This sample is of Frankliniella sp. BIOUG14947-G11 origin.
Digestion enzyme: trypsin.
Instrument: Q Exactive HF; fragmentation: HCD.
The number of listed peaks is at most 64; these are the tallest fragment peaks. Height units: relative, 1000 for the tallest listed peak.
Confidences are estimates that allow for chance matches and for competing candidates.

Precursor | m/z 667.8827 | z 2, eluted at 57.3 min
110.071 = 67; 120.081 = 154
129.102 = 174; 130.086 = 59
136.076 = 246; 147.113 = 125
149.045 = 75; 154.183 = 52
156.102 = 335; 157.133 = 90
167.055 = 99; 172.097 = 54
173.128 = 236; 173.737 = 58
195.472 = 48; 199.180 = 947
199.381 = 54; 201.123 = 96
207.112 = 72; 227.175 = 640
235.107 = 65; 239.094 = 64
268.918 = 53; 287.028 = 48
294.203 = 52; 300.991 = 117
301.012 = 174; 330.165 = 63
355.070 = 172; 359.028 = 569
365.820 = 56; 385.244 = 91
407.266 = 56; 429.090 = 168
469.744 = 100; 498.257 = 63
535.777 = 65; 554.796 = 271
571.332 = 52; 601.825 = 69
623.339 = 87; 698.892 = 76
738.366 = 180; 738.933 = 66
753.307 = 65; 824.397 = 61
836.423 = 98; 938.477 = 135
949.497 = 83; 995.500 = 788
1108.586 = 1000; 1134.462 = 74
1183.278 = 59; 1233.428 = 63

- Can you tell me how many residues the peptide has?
  Length: 11 residues.

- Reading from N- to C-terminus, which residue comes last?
  K, lysine.

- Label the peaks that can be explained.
  147.11 is y1 +K, 407.27 is y3 +FL, 623.34 is y5 +ES, 738.37 is y6 +D, 938.48 is y7 +K(+72.02), 469.74 is y7^2, 995.50 is y8 +G, 498.26 is y8^2, 1108.59 is y9 +L, 554.80 is y9^2, 227.18 is b2 +LI, 129.10 is y1-H2O, 130.09 is y1-NH3, 199.18 is a2, 207.11 is SF-CO internal, 235.11 is SF internal, 120.08 is F immonium

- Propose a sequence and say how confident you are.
  1. LILGK(+72.02)DESFLK (confidence 0.90)

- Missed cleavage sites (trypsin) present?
  Count: 0.